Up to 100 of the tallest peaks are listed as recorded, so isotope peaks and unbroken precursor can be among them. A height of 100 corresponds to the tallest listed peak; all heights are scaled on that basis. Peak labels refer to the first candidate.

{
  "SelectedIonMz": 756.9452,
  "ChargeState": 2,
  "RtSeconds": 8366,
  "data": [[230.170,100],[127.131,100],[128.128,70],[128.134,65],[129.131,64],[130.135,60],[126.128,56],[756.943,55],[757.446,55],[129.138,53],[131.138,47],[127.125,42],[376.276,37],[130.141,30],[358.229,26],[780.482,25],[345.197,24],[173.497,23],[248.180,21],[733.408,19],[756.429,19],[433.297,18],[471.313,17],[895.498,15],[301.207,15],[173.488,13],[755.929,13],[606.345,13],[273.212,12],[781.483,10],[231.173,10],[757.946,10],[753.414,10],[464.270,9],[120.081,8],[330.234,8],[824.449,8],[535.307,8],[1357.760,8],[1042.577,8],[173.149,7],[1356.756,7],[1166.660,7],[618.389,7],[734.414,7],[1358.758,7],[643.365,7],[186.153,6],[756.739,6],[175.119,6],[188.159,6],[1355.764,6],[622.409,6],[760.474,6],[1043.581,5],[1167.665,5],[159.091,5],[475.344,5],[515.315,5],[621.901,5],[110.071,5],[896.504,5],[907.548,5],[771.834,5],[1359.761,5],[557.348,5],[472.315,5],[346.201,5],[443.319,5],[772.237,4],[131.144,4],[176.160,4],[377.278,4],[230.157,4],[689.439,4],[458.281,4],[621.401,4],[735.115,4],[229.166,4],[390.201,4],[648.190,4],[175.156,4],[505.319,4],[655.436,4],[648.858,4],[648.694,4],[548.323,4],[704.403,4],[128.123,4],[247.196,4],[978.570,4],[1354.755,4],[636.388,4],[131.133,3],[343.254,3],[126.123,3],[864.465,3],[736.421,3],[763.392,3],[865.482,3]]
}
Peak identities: immonium F (120.08), reporter (126.12), reporter (126.13), reporter (127.13), reporter (127.13), reporter (128.12), reporter (128.13), reporter (128.13), reporter (129.13), reporter (129.14), reporter (130.14), reporter (130.14), reporter (131.13), reporter (131.14), reporter (131.14), intact tag (230.17), intact tag isotope (231.17), a1 (273.21), b1 (301.21), y1 (376.28), y1 isotope (377.28), b2 (464.27), y2 (505.32), b3 (535.31), b4 (606.35), y4 (689.44), b5 (753.41), prec++ (756.94), prec++ isotope (757.45), prec++ 2nd isotope (757.95), y5 (760.47), b6 (824.45), y6 (907.55)
Top candidate: (tmt)-AYAAFAALEK(tmt)
P(correct): 99%
Formula: C66[13C]8H115N13[15N]2O18
Precursor error: +0.3 ppm
Explained intensity: 66%
Species: Sus scrofa
Precursor neutral mass: 1511.876 Da
Residues whose order the peaks leave open: A7-L8

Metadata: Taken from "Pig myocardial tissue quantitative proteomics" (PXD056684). Organism(s): Sus scrofa domesticus. The study asks how low cumulative doses of doxorubicin affect the myocardium of pigs with pre-existing left ventricular pressure overload from aortic banding. Sixteen pigs were split into control, doxorubicin, banding and banding plus doxorubicin groups, and the heart tissue was analysed by TMT10plex quantitative proteomics, with groups mixed within each multiplex run. Experimental condition: strain: Large White; material: myocardial tissue. enzyme=trypsin. The measurements used Orbitrap Fusion as the mass spectrometer and HCD for fragmentation.